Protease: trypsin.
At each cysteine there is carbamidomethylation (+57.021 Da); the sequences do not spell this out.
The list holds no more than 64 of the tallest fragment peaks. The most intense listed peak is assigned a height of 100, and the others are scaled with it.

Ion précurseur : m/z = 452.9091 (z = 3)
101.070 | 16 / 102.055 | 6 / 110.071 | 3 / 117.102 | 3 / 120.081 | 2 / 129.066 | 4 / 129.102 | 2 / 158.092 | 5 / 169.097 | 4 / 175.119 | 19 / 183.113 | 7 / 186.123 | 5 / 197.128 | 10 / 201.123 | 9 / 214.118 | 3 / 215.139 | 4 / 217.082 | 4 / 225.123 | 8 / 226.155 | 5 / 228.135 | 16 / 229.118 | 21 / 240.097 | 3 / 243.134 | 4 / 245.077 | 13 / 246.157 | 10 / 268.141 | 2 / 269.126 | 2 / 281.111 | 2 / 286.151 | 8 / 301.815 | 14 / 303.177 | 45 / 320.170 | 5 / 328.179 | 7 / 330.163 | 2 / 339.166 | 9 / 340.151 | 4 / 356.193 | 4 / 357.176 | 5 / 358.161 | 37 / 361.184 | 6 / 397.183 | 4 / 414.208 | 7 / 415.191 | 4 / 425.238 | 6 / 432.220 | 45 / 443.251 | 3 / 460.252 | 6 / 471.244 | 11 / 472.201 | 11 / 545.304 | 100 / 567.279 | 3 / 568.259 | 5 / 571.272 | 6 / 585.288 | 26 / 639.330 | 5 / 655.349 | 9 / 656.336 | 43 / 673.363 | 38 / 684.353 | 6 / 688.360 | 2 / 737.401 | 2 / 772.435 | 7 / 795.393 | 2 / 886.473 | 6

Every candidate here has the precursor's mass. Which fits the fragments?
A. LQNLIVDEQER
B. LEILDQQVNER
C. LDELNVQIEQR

The answer is LDELNVQIEQR, option C. b and y ion matches: 3 for A, 2 for B and 12 for C.

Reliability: firm
Fragment assignments: 175.119 [y1] | 303.177 [y2] | 432.220 [y3] | 545.304 [y4] | 673.363 [y5] | 772.435 [y6] | 886.473 [y7] | 229.118 [b2] | 358.161 [b3] | 471.244 [b4] | 585.288 [b5] | 684.353 [b6] | 158.092 [y1-NH3] | 286.151 [y2-NH3] | 414.208 [y3-H2O] | 415.191 [y3-NH3] | 655.349 [y5-H2O] | 656.336 [y5-NH3] | 328.179 [y5-H2O(2+)] | 340.151 [b3-H2O] | 567.279 [b5-H2O] | 568.259 [b5-NH3] | 795.393 [b7-NH3] | 201.123 [a2] | 330.163 [a3] | 443.251 [a4] | 186.123 [int(NV-CO)] | 214.118 [int(NV)] | 215.139 [int(EL-CO)] | 217.082 [int(DE-CO)] | 225.123 [int(EL-H2O)] | 243.134 [int(EL)] | 245.077 [int(DE)] | 339.166 [int(ELN-H2O)] | 357.176 [int(ELN)] | 472.201 [int(DELN)] | 101.070 [immonium Q] | 102.055 [immonium E]
Likely also present: VQQIAEDLVDAR, 3+, precursor 452.91. Ions: 228.135 [b2] | 246.157 [y2] | 356.193 [b3] | 361.184 [y3] | 460.252 [y4] | 688.360 [y6]